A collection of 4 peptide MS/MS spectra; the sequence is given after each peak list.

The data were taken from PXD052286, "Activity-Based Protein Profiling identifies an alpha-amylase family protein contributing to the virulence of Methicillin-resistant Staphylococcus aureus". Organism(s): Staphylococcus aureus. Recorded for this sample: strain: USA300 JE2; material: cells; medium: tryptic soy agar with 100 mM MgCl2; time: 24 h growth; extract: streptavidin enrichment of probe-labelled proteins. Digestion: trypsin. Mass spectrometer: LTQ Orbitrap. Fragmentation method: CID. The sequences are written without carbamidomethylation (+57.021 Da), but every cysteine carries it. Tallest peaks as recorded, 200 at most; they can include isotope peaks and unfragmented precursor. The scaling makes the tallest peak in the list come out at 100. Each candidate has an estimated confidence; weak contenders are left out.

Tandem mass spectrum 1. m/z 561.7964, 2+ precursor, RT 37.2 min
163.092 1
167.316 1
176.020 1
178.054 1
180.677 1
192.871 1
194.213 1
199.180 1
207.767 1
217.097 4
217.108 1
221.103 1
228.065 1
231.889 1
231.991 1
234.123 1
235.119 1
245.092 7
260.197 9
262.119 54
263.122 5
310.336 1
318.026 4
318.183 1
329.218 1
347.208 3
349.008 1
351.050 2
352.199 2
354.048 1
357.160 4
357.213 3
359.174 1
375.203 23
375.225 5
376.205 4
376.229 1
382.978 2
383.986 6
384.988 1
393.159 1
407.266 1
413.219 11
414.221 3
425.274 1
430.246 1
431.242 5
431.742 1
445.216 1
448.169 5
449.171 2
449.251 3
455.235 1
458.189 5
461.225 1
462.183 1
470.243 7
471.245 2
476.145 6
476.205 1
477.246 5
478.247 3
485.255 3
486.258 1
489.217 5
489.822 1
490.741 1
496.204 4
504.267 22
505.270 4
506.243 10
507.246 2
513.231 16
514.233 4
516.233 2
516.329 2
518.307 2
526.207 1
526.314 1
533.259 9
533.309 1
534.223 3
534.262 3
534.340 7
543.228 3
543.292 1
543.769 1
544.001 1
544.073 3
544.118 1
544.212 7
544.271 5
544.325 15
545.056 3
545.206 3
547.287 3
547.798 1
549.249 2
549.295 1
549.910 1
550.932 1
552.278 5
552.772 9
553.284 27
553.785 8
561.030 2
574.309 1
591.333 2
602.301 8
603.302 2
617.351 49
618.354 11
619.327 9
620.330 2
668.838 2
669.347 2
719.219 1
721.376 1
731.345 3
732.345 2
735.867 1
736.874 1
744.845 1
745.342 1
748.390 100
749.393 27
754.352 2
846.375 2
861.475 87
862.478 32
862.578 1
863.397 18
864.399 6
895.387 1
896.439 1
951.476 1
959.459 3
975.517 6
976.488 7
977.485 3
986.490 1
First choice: FNIMLEDIK
Confidence in the match: 99%
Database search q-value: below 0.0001 | Species: Staphylococcus aureus | Measured neutral mass: 1121.578 Da
Peak identities: 260.20 -> y(2) +IK, 375.23 -> y(3) +D, 504.27 -> y(4) +E, 617.35 -> y(5) +L, 748.39 -> y(6) +M, 861.48 -> y(7) +I, 431.24 -> y(7)^2, 975.52 -> y(8) +N, 262.12 -> b(2) +FN, 375.20 -> b(3) +I, 506.24 -> b(4) +M, 619.33 -> b(5) +L, 863.40 -> b(7) +ED, 976.49 -> b(8) +I, 357.21 -> y(3)-18, 486.26 -> y(4)-18, 245.09 -> b(2)-17, 489.22 -> b(4)-17, 602.30 -> b(5)-17, 731.35 -> b(6)-17, 846.38 -> b(7)-17, 959.46 -> b(8)-17, 234.12 -> a(2), 347.21 -> a(3), 478.25 -> a(4), 591.33 -> a(5), 553.28 -> p-17^2, 359.17 -> NIM internal, 471.25 -> LEDI internal, 263.12 -> b(2)+i, 376.21 -> b(3)+i, 376.23 -> y(3)+i, 431.74 -> y(7)^2+i, 505.27 -> y(4)+i, 507.25 -> b(4)+i, 553.79 -> p-17^2+i, 603.30 -> b(5)-17+i, 618.35 -> y(5)+i, 620.33 -> b(5)+i, 732.35 -> b(6)-17+i, 749.39 -> y(6)+i, 862.48 -> y(7)+i, 864.40 -> b(7)+i, 977.49 -> b(8)+i

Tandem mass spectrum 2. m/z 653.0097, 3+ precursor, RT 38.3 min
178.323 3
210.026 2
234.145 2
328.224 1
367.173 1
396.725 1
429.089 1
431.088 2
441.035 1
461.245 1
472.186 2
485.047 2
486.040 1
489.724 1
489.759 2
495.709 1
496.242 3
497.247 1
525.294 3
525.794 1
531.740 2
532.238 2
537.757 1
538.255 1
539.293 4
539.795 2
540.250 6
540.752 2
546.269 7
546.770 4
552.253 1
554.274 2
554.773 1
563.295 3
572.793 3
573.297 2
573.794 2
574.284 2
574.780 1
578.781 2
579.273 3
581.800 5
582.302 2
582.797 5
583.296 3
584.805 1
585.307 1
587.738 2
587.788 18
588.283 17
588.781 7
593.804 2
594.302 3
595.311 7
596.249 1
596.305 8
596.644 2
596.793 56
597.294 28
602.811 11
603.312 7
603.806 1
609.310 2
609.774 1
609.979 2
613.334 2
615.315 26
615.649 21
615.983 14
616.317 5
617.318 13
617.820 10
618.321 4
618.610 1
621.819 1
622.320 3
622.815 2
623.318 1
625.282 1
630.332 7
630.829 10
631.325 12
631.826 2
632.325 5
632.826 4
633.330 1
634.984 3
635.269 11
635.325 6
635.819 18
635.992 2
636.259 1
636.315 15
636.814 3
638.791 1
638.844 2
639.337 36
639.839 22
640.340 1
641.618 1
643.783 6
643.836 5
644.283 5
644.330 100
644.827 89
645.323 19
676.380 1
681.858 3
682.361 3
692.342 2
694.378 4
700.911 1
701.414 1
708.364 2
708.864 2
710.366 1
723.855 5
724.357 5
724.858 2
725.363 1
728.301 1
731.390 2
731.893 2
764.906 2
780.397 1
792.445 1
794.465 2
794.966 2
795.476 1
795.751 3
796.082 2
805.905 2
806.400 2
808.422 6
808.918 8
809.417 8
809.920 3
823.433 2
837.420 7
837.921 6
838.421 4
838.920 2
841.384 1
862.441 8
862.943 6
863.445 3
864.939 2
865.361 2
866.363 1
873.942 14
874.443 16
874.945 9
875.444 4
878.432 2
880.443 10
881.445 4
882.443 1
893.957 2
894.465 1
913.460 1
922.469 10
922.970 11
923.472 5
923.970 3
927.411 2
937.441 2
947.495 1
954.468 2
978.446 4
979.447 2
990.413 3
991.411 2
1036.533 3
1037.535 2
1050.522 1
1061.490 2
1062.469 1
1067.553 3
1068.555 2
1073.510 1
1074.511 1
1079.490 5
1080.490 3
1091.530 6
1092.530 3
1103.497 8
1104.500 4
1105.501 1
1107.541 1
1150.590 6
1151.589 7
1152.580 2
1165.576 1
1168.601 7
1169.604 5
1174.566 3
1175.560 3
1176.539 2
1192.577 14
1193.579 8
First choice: LPMSLIHEGVGEVVFDSK
Confidence in the match: 90%
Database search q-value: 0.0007 | Measured neutral mass: 1956.007 Da
Peak identities: 234.15 -> y(2) +SK, 496.24 -> y(4) +FD, 595.31 -> y(5) +V, 694.38 -> y(6) +V, 880.44 -> y(8) +GE, 1036.53 -> y(10) +GV, 1165.58 -> y(11) +E, 708.36 -> y(13)^2 +IH, 764.91 -> y(14)^2 +L, 808.42 -> y(15)^2 +S, 873.94 -> y(16)^2 +M, 922.47 -> y(17)^2 +P, 615.32 -> y(17)^3, 792.45 -> b(7), 396.73 -> b(7)^2, 461.25 -> b(8)^2 +E, 489.76 -> b(9)^2 +G, 539.29 -> b(10)^2 +V, 681.86 -> b(13)^2 +GEV, 731.39 -> b(14)^2 +V, 862.44 -> b(16)^2 +FD, 806.40 -> y(7)-17, 574.28 -> y(11)-18^2, 864.94 -> y(16)-18^2, 913.46 -> y(17)-18^2, 497.25 -> y(4)+i, 539.80 -> b(10)^2+i, 615.65 -> y(17)^3+i, 615.98 -> y(17)^3+2i, 616.32 -> y(17)^3+3i, 682.36 -> b(13)^2+i, 708.86 -> y(13)^2+i, 731.89 -> b(14)^2+i, 808.92 -> y(15)^2+i, 809.42 -> y(15)^2+2i, 809.92 -> y(15)^2+3i, 862.94 -> b(16)^2+i, 863.45 -> b(16)^2+2i, 874.44 -> y(16)^2+i, 874.95 -> y(16)^2+2i, 875.44 -> y(16)^2+3i, 881.45 -> y(8)+i, 882.44 -> y(8)+2i, 922.97 -> y(17)^2+i, 923.47 -> y(17)^2+2i, 923.97 -> y(17)^2+3i, 1037.54 -> y(10)+i

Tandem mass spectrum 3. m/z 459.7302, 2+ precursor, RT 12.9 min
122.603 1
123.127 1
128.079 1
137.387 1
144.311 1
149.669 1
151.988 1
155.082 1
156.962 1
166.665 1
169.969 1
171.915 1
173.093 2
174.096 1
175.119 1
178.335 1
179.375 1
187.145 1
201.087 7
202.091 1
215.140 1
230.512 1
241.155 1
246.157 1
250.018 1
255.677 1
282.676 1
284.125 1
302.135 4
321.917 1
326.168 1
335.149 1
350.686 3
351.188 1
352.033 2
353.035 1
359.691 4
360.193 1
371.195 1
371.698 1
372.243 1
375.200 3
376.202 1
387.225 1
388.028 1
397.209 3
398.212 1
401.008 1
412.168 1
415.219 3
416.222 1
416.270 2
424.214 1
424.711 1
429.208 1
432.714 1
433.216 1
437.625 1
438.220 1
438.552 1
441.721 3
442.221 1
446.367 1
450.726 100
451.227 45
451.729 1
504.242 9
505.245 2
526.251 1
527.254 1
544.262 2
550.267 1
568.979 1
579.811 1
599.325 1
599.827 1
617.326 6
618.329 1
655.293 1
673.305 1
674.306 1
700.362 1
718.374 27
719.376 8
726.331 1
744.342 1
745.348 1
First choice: AETLEEAR
Confidence in the match: 99%
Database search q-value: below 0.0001 | Species: Staphylococcus aureus | Measured neutral mass: 917.446 Da
Peak identities: 175.12 -> y(1) +R, 246.16 -> y(2) +A, 375.20 -> y(3) +E, 504.24 -> y(4) +E, 617.33 -> y(5) +L, 718.37 -> y(6) +T, 359.69 -> y(6)^2, 424.21 -> y(7)^2 +E, 201.09 -> b(2) +AE, 302.14 -> b(3) +T, 415.22 -> b(4) +L, 544.26 -> b(5) +E, 673.31 -> b(6) +E, 744.34 -> b(7) +A, 700.36 -> y(6)-18, 350.69 -> y(6)-18^2, 284.13 -> b(3)-18, 397.21 -> b(4)-18, 526.25 -> b(5)-18, 655.29 -> b(6)-18, 726.33 -> b(7)-18, 173.09 -> a(2), 387.23 -> a(4), 450.73 -> p-18^2, 187.15 -> TL-28 internal, 215.14 -> TL internal, 174.10 -> a(2)+i, 202.09 -> b(2)+i, 351.19 -> y(6)-18^2+i, 360.19 -> y(6)^2+i, 376.20 -> y(3)+i, 398.21 -> b(4)-18+i, 416.22 -> b(4)+i, 451.23 -> p-18^2+i, 451.73 -> p-18^2+2i, 505.25 -> y(4)+i, 527.25 -> b(5)-18+i, 618.33 -> y(5)+i, 674.31 -> b(6)+i, 719.38 -> y(6)+i, 745.35 -> b(7)+i

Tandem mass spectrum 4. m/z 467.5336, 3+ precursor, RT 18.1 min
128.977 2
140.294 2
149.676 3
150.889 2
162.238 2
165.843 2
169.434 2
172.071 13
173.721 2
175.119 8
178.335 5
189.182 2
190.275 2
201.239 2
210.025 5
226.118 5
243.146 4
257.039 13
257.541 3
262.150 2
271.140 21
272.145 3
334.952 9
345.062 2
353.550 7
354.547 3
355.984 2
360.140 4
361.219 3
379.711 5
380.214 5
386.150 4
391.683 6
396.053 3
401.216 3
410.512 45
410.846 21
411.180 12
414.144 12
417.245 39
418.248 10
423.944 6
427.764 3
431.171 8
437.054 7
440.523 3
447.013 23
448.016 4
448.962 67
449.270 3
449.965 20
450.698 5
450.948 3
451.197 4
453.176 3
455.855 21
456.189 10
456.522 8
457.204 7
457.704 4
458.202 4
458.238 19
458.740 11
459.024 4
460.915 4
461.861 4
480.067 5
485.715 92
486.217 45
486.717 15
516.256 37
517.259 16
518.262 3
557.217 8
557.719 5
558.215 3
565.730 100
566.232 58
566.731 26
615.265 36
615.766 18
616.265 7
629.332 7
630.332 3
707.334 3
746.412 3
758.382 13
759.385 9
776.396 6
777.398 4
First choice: GNVCGMM[Oxidation]PHPER
Confidence in the match: 95%
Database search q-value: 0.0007 | Species: Staphylococcus aureus | Measured neutral mass: 1399.579 Da
Peak identities: 175.12 -> y(1) +R, 401.22 -> y(3) +PE, 391.68 -> y(6)^2 +M[Oxidation]PH, 457.20 -> y(7)^2 +M, 485.72 -> y(8)^2 +G, 565.73 -> y(9)^2 +C, 615.27 -> y(10)^2 +V, 410.51 -> y(10)^3, 172.07 -> b(2) +GN, 271.14 -> b(3) +V, 431.17 -> b(4) +C, 557.22 -> y(9)-17^2, 414.14 -> b(4)-17, 243.15 -> a(3), 461.86 -> p-17^3, 272.15 -> b(3)+i, 410.85 -> y(10)^3+i, 411.18 -> y(10)^3+2i, 457.70 -> y(7)^2+i, 458.20 -> y(7)^2+2i, 486.22 -> y(8)^2+i, 486.72 -> y(8)^2+2i, 557.72 -> y(9)-17^2+i, 566.23 -> y(9)^2+i, 566.73 -> y(9)^2+2i, 615.77 -> y(10)^2+i, 616.27 -> y(10)^2+2i